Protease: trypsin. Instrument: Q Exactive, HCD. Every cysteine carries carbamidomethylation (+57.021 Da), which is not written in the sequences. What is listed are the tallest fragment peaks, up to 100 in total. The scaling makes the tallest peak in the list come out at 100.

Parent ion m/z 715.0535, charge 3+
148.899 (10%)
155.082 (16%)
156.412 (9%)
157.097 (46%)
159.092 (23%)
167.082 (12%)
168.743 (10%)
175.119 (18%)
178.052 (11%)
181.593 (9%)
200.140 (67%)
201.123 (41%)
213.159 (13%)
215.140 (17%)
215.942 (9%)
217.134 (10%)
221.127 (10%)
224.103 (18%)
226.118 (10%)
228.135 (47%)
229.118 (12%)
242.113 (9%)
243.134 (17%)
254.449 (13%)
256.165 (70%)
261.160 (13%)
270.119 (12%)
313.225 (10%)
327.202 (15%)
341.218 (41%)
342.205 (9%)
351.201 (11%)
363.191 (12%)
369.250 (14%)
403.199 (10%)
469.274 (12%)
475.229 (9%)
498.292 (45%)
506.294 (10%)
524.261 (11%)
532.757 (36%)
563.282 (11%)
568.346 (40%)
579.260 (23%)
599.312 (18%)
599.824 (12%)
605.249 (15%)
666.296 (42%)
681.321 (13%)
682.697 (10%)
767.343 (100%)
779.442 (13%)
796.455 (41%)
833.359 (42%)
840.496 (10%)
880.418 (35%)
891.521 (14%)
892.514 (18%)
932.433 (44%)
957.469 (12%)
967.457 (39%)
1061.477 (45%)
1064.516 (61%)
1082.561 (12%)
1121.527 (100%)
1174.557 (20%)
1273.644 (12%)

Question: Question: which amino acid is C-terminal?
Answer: K = lysine.

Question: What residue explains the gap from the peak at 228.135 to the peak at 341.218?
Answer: The residue mass of leucine or isoleucine (L/I) is 113.084, which matches the gap of 113.083.

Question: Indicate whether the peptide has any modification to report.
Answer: No.

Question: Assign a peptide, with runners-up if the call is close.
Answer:
1. NLLQVVELLGPSLTSTDTDK, probability 99%

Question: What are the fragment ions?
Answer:
internal GP: 155.082
a2: 200.140
internal SL: 201.123
internal LT: 215.140
internal GPS-H2O: 224.103
b2: 228.135
internal VE: 229.118
internal GPS: 242.113
internal EL: 243.134
a3: 313.225
internal QVV: 327.202
b3: 341.218
internal VEL: 342.205
y3: 363.191
b4: 469.274
y9-H2O²⁺: 475.229
y10²⁺: 532.757
b5: 568.346
y5: 579.260
y6: 666.296
y7: 767.343
b7-NH3: 779.442
b7: 796.455
y8: 880.418
b8-H2O: 891.521
b8-NH3: 892.514
y9: 967.457
y10: 1064.516
y11: 1121.527

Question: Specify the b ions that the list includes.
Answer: b2, b3, b4, b5 and b7.

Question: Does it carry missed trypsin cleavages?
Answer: Missed sites: 0.